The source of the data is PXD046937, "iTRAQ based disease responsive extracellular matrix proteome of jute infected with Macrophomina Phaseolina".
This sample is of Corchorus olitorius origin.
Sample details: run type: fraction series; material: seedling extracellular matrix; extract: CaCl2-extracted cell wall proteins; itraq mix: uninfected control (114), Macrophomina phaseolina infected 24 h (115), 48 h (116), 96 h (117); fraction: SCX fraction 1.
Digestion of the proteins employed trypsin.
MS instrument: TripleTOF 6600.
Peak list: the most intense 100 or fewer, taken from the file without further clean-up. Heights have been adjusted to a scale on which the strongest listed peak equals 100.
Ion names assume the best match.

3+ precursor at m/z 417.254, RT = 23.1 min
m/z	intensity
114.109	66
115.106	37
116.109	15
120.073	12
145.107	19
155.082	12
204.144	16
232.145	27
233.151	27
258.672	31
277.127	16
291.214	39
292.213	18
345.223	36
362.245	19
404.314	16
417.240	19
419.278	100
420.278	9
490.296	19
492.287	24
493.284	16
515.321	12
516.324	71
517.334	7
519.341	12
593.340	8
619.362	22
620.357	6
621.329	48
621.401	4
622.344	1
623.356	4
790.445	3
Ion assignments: y1 +K[iTRAQ4plex] (291.21), y2 +A (362.25), y3 +G (419.28), y4 +P (516.32), y4++ (258.67), b1 +[iTRAQ4plex]-S (232.15), b2 +I (345.22), b3 +F (492.29), b4 +E (621.33), a1 (204.14), a4 (593.34), internal PG (155.08), whole tag (145.11), tag reporter (114.11), tag reporter (115.11), tag reporter (116.11), y3 13C (420.28)
Best hit: [iTRAQ4plex]-SIFEIPGAK[iTRAQ4plex]
Est. probability: 0.99
Mods: an iTRAQ 4-plex tag on the N-terminus and an iTRAQ 4-plex tag on K9
Molecular formula: C53[13C]6H96N12[15N]2O15
Theoretical neutral mass: 1248.7322 Da
Measured neutral mass: 1248.740 Da
Order not fixed by the main ion series: none